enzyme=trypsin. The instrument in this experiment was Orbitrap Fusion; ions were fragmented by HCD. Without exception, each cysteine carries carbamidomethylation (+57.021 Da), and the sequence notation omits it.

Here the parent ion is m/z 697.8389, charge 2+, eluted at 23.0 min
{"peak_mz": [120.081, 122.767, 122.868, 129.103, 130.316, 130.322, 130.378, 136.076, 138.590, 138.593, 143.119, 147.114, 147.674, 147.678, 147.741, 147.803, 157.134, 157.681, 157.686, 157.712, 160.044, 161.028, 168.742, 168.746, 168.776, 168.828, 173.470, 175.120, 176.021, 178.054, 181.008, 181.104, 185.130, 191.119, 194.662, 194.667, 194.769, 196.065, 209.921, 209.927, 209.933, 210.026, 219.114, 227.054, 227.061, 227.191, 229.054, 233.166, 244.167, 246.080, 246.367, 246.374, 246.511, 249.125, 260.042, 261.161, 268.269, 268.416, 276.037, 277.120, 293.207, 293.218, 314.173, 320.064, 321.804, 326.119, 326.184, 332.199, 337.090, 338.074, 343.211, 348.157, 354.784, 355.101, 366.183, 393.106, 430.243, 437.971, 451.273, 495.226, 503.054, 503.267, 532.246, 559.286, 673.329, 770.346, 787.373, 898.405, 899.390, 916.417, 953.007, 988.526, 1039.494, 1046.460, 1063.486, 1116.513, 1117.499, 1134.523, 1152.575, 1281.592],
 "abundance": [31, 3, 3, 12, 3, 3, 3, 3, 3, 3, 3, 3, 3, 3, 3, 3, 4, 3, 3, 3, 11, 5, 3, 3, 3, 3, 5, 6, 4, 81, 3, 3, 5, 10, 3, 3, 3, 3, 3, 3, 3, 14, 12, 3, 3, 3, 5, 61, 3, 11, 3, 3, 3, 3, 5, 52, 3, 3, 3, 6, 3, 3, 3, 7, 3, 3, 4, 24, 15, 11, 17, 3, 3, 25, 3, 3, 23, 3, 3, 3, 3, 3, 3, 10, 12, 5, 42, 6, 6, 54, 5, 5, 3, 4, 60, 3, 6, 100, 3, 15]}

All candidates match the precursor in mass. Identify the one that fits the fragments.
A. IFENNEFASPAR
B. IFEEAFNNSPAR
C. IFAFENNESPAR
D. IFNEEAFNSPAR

Selected: C, IFAFENNESPAR. How many b and y ions does each candidate match? 6 for A, 6 for B, 13 for C and 6 for D.

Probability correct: 99%
Fragment assignments: imm(F) (120.08) | y1 (175.12) | int FA-CO (191.12) | int FA (219.11) | a2 (233.17) | int FE-CO (249.13) | b2 (261.16) | int FE (277.12) | y3-NH3 (326.18) | b3 (332.20) | y3 (343.21) | int AFE (348.16) | int FAF (366.18) | y4 (430.24) | int FAFE (495.23) | y9++ (532.25) | y5 (559.29) | y6 (673.33) | y7-NH3 (770.35) | y7 (787.37) | y8-H2O (898.41) | y8-NH3 (899.39) | y8 (916.42) | y9-NH3 (1046.46) | y9 (1063.49) | y10-H2O (1116.51) | y10-NH3 (1117.50) | y10 (1134.52) | y11 (1281.59)